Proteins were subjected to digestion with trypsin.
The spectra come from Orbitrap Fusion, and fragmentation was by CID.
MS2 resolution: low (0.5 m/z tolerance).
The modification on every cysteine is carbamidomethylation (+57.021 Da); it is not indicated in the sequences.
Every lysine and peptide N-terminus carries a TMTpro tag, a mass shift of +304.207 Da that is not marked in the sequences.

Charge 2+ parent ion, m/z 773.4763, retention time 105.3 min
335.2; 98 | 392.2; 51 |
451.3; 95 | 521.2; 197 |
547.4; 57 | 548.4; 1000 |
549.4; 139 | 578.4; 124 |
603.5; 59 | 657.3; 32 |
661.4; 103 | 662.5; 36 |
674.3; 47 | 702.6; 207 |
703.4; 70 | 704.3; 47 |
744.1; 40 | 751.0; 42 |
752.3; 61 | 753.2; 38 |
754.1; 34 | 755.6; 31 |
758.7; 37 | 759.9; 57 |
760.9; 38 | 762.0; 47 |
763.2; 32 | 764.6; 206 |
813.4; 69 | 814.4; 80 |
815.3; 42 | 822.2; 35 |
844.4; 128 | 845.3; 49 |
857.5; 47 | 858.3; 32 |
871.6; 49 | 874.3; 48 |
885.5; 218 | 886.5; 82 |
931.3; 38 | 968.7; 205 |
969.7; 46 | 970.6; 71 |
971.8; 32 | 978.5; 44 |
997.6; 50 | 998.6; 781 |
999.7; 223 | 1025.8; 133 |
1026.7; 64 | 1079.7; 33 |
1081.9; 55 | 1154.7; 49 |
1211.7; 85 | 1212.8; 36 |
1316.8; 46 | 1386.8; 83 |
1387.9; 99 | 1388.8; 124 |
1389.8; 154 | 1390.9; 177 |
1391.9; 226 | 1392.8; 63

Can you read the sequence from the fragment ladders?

The neutral mass calculated from the precursor m/z 773.4763 and charge 2+ is 1544.938 Da.

y-ion series, C-terminus onward, starting at 19.018 (water plus a proton):
y1 451.3: +432.3 = K(+304.21)
y2 548.4: +97.1 = P
y3 661.4: +113.0 = L/I
y5 871.6: +210.2 = a gap, perhaps L/I + P
y6 968.7: +97.1 = P
y7 1025.8: +57.1 = G
y8 1154.7: +128.9 = E
MH+ minus the last y ion: 391.2 = S with the terminal +304.21

b-ion ladder, read starting at the N-terminus, from a single proton (1.007):
b1 392.2: +391.2 = S with the terminal +304.21
b2 521.2: +129.0 = E
b3 578.4: +57.2 = G
b? 885.5: +307.1 = a gap, perhaps C(+57.02) + F, or C(+57.02) + M(+15.99)
b? 998.6: +113.1 = L/I
What remains between the final b ion and the whole peptide (MH+, less water)? 529.3 = a gap, perhaps K(+304.21) + P

That gives SEGP(210.2 Da)LPK; these steps do not settle the rest. I and L are not distinguished.

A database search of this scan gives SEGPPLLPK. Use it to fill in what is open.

210.2 = PL (calculated 210.137)
Its calculated mass is 1544.942 Da, and the precursor gives 1544.938.

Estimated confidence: 0.99
Peak annotations:
548.4 y2
998.6 b7
999.7 b7 M+1
885.5 b6
764.6 precursor-H2O^2+
968.7 y6
521.2 b2
549.4 y2 M+1
1025.8 y7
578.4 b3
661.4 y3
451.3 y1
886.5 b6 M+1
970.6 a7
1026.7 y7 M+1
392.2 b1
1154.7 y8
871.6 y5
857.5 a6
969.7 y6 M+1
662.5 y3 M+1
657.3 b4-H2O